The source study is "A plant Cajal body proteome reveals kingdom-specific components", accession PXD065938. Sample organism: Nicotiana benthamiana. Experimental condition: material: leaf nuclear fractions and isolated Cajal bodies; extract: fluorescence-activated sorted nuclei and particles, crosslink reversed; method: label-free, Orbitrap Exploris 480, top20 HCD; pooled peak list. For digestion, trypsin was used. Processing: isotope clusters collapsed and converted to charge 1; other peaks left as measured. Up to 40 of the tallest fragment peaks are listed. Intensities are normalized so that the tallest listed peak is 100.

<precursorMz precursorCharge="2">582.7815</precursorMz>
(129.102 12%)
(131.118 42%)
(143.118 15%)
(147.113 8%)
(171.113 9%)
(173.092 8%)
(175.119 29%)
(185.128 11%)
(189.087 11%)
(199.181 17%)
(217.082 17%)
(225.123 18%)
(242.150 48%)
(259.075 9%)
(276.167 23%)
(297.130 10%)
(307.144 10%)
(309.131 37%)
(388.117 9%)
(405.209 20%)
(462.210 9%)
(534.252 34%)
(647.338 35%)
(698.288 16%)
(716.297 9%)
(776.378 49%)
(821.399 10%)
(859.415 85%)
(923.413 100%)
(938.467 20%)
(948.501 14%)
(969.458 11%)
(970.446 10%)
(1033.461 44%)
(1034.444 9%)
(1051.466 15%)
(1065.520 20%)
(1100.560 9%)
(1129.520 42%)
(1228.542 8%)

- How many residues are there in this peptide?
  9 residues.

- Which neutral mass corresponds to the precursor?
  1163.548 Da, found by subtracting 1.00728 from the m/z and multiplying the difference by 2.

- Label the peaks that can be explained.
  175.12 (y1 +R); 276.17 (y2 +T); 405.21 (y3 +E); 534.25 (y4 +E); 647.34 (y5 +L); 776.38 (y6 +E); 923.41 (y7 +M(ox)); 462.21 (y7++); 1051.47 (y8 +Q); 242.15 (b2 +LQ); 859.42 (y7-CH4SO); 1033.46 (y8-H2O); 1034.44 (y8-NH3); 225.12 (b2-NH3)

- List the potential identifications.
  LQM(ox)ELEETR, probability 99%

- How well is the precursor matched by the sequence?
  Referenced to the computed m/z of 582.7819, the error is -0.7 ppm.